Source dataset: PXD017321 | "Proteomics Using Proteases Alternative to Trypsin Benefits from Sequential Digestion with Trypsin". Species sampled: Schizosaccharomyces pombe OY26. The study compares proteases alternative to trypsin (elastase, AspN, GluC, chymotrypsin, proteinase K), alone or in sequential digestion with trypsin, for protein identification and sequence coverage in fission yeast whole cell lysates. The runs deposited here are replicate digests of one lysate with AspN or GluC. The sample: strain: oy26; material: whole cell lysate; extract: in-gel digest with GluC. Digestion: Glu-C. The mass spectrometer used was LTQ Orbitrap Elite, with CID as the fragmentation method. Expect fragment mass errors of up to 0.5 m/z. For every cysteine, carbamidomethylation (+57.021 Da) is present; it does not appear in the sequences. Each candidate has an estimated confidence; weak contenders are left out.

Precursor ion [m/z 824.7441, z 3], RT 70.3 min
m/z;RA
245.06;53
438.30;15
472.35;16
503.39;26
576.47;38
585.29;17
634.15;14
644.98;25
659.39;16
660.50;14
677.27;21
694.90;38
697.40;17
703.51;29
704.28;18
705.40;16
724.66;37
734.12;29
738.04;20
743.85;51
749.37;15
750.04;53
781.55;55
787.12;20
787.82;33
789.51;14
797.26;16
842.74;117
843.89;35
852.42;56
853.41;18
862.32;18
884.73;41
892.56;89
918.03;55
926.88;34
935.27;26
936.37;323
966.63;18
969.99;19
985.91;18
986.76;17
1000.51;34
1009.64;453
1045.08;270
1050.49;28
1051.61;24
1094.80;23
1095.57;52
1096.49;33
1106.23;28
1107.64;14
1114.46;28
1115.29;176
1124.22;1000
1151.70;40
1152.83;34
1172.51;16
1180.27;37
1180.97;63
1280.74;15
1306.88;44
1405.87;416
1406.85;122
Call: ILGTAFSVGCTVDGKNPHDVQKE
Est. probability: 0.90
Close rivals: nothing close
Chemical formula: C106H170N30O36S; Calculated mass: 2471.2115 Da; Precursor mass error: -0.4 ppm; Matched intensity: 13%; Bonds covered: 6 of 22; Source protein: Large ribosomal subunit protein uL11A (rpl1201, P0CT83); Taxon: Schizosaccharomyces pombe; Neutral mass: 2471.210 Da
Identified fragments:
503.39 y4
576.47 y10²⁺
734.12 y13²⁺
842.74 y15²⁺
852.42 y7
853.41 y7 iso1
1115.29 y21-NH3²⁺
1151.70 y10
1152.83 y10 iso1
1180.27 y22²⁺